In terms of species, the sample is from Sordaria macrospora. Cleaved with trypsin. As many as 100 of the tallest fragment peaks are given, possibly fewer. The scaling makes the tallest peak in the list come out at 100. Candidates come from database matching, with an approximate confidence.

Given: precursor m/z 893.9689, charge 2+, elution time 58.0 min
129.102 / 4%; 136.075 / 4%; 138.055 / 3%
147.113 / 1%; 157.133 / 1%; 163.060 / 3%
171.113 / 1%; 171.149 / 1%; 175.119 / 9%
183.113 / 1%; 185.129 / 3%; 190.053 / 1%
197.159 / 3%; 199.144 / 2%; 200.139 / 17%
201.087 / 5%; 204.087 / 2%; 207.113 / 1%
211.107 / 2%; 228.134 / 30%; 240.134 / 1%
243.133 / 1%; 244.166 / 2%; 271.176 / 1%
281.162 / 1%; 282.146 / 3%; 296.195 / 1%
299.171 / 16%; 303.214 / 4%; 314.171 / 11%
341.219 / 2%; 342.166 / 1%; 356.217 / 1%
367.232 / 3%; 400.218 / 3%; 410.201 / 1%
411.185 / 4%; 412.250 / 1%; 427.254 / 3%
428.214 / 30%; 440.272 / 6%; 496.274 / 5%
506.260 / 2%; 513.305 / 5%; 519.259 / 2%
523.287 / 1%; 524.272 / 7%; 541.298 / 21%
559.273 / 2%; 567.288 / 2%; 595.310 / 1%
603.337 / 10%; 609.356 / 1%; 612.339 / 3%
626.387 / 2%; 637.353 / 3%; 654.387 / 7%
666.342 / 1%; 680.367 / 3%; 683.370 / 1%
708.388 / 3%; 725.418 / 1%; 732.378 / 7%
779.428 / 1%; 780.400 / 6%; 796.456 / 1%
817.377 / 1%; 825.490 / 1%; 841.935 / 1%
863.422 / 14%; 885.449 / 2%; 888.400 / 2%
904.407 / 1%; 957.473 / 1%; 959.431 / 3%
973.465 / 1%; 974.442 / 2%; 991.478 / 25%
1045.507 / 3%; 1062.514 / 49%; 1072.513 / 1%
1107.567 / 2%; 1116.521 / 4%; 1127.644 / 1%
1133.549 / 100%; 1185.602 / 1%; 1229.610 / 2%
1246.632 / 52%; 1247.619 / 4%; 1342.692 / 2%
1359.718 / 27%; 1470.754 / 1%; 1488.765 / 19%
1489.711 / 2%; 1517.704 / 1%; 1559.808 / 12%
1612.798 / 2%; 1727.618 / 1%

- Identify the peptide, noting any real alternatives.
  NLAELIAAQMEYHKR [99%]

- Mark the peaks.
  136.075,imm Y
157.133,internal-LA-CO
175.119,y1
185.129,internal-LA
200.139,a2
201.087,internal-AE
211.107,b2-NH3
228.134,b2
243.133,internal-EL
271.176,a3
281.162,b3-H2O
282.146,b3-NH3
299.171,b3
303.214,y2
314.171,internal-LAE
356.217,internal-ELI
400.218,a4
410.201,b4-H2O
411.185,b4-NH3
427.254,internal-LAEL
428.214,b4
440.272,y3
513.305,a5
523.287,b5-H2O
524.272,b5-NH3
541.298,b5
603.337,y4
626.387,a6
637.353,b6-NH3
654.387,b6
680.367,y11++
708.388,b7-NH3
725.418,b7
732.378,y5
779.428,b8-NH3
780.400,y13++
796.456,b8
863.422,y6
885.449,prec-NH3++
973.465,y7-H2O
974.442,y7-NH3
991.478,y7
1062.514,y8
1116.521,y9-NH3
1133.549,y9
1229.610,y10-NH3
1246.632,y10
1342.692,y11-NH3
1359.718,y11
1470.754,y12-H2O
1488.765,y12
1559.808,y13
1612.798,b14

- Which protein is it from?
  BAR domain-containing protein (SMACR_12585, A0A8S9A0N5), residues 275 to 289.